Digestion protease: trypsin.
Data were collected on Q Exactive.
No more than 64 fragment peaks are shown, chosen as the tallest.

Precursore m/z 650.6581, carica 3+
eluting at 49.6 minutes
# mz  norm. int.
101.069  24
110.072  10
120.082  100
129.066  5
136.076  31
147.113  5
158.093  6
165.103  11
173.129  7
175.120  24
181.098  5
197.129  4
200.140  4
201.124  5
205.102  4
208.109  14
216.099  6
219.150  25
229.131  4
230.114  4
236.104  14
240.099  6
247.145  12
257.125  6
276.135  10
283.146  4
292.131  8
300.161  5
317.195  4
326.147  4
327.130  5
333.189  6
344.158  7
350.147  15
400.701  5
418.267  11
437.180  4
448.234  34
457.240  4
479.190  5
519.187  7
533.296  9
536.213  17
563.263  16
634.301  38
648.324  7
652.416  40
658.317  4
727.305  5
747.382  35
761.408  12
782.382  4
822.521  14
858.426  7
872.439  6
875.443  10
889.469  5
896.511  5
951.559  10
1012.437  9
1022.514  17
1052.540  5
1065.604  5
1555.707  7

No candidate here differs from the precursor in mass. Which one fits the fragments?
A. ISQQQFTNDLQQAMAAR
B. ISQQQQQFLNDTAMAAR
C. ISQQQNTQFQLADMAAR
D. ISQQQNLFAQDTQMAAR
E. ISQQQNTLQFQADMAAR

C. Count the b and y ions that match: 5 for A, 5 for B, 10 for C, 5 for D and 7 for E.

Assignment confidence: high
What each peak is: 120.082 imm F, 158.093 y1-NH3, 173.129 a2, 175.120 y1, 201.124 b2, 216.099 internal SQ, 229.131 y2-NH3, 230.114 internal TQ, 257.125 internal QQ, 276.135 internal QF, 317.195 y3, 326.147 internal SQQ-H2O, 344.158 internal SQQ, 448.234 y4, 457.240 b4, 563.263 y5, 634.301 y6, 747.382 y7, 782.382 b7-H2O, 858.426 y8-NH3, 875.443 y8, 1022.514 y9